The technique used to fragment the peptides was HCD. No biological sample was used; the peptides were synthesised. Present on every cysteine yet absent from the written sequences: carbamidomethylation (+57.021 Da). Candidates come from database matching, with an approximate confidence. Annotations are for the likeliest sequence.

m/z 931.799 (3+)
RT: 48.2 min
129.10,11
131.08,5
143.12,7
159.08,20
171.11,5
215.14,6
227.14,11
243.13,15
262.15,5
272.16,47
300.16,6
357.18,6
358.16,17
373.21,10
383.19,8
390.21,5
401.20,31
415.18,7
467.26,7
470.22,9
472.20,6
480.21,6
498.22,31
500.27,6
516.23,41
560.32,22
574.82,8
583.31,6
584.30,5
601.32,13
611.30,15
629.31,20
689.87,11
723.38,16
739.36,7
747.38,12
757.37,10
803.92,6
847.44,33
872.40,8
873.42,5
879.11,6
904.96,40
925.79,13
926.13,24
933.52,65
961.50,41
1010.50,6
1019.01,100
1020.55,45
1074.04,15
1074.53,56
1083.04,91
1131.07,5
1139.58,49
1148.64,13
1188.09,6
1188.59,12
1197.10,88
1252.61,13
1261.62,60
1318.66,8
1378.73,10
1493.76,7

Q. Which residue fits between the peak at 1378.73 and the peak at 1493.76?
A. Peak-to-peak difference 115.03; matches aspartate (D), residue mass 115.03.

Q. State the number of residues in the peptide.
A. Length: 25 residues.

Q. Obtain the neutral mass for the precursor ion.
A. 2792.375 Da [(m/z − 1.00728) × 3].

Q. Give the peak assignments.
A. y2 (262.15), y3 (390.21), y5 (560.32), y6 (723.38), y8 (933.52), y8++ (467.26), y9 (1020.55), y10 (1148.64), y10++ (574.82), y12 (1378.73), y12++ (689.87), y13 (1493.76), y13++ (747.38), y14++ (803.92), y15++ (847.44), y16++ (904.96), y17++ (961.50), y18++ (1019.01), y19++ (1083.04), y20++ (1139.58), y21++ (1197.10), y22++ (1261.62), y23+++ (879.11), b2 (159.08), b3 (272.16), b4 (401.20), b5 (516.23), b6 (629.31), b7 (757.37), b8 (872.40), y18-NH3++ (1010.50), y19-H2O++ (1074.04), y19-NH3++ (1074.53), y20-NH3++ (1131.07), y21-H2O++ (1188.09), y21-NH3++ (1188.59), y22-H2O++ (1252.61), b4-H2O (383.19), b5-H2O (498.22), b6-H2O (611.30), b7-H2O (739.36), a2 (131.08), a4 (373.21), a6 (601.32), p-H2O+++ (925.79), p-NH3+++ (926.13), internal GL-CO (143.12), internal GL (171.11), internal LE-CO (215.14), internal LE (243.13), internal GLE (300.16), internal DLQ (357.18), internal LED (358.16), internal GLED (415.18), internal DLQD (472.20)

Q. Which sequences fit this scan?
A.
* TGLEDLQDLDSLDTEKSPLYGLQSR: 99%